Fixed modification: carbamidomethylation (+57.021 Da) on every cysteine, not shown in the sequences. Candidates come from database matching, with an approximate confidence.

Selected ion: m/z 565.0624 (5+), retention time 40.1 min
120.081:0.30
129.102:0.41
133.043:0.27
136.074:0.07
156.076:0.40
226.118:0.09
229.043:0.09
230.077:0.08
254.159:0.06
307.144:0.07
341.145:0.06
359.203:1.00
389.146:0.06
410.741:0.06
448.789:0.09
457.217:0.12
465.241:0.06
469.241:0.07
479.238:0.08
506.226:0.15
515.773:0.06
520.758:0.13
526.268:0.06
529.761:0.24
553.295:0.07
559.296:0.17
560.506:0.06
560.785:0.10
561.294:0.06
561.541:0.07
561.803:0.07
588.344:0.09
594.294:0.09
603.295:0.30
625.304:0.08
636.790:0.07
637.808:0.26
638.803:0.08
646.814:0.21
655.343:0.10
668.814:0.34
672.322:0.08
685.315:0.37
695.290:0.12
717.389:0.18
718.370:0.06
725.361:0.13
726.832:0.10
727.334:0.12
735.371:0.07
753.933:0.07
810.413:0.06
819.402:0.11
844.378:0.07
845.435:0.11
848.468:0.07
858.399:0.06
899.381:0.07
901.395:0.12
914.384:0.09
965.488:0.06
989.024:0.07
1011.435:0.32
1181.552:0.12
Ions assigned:
* 359.203 = y3
* 844.378 = y8
* 901.395 = y9
* 636.790 = y13++
* 685.315 = y14++
* 457.217 = y14+++
* 858.399 = b6
* 479.238 = b7++
* 529.761 = b8++
* 603.295 = b9++
* 646.814 = b10++
* 726.832 = b11++
* 520.758 = b8-H2O++
* 594.294 = b9-H2O++
* 637.808 = b10-H2O++
* 226.118 = PGA internal
* 341.145 = PGAD internal
* 469.241 = PGADK internal
* 120.081 = imm F
* 133.043 = imm C(cam)
* 727.334 = b11++ iso1
What it could be:
- KRCHEFVTFSCPGADKGPASDDPRS (confidence 90%)
Mass error: +1.7 ppm
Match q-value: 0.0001
Taxon: Homo sapiens
Measured neutral mass: 2820.276 Da
Order taken from the database: K1-F6, G13-K16, P18-D22, P23-S25

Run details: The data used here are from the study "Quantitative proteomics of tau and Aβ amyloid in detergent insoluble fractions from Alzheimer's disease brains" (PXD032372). Organism of origin: Homo sapiens. Sample details: material: frontal cortex; clinical group: Alzheimer's disease. Digested with Lys-N. Run on Orbitrap Eclipse, fragmented with HCD.